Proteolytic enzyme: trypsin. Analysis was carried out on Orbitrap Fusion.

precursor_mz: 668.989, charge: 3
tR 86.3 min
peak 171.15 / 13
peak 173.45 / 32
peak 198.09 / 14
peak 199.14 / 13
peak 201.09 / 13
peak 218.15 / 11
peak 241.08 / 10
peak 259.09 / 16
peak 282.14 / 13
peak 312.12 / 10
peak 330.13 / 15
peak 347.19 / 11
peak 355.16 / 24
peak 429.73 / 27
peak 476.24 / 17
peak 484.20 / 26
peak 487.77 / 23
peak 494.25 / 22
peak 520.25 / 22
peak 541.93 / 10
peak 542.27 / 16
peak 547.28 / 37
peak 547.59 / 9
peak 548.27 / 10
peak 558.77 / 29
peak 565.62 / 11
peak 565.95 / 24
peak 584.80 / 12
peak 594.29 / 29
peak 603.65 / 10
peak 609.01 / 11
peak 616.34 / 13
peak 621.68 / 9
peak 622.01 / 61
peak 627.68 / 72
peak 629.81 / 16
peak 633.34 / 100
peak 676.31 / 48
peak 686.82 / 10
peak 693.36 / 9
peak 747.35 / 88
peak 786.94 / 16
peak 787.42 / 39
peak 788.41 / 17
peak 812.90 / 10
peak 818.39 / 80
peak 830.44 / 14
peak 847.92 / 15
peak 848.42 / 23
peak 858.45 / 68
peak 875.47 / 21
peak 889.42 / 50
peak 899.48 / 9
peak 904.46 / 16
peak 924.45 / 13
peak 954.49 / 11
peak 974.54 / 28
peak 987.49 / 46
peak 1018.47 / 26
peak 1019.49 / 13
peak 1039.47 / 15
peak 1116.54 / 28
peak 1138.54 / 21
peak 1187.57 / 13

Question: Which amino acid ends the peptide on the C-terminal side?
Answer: Residue: lysine (K).

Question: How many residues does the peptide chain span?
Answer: A total of 19 residues.

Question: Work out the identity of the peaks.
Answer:
y_2 218.15
y_3 347.19
y_4 476.24
y_5 547.28
y_6 676.31
y_7 747.35
y_8 818.39
y_9 889.42
y_10 1018.47
y_14^2 686.82
b_4 520.25
b_5 633.34
b_7 787.42
b_8 858.45
b_8^2 429.73
b_9 987.49
b_9^2 494.25
b_10 1116.54
b_10^2 558.77
b_11 1187.57
b_11^2 594.29
b_12^2 629.81
internal AE 201.09
internal EE-H2O 241.08
internal EE 259.09
internal AEE-H2O 312.12
internal AEE 330.13
internal PGAE 355.16
internal PGAEE 484.20

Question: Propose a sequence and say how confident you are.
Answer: ARYELPGAEEAAAEAEEAK (99%)

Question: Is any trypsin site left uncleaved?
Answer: The enzyme failed to cut after R2, giving a count of 1.

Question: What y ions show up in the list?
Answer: y2, y3, y4, y5, y6, y7, y8, y9, y10 and y14.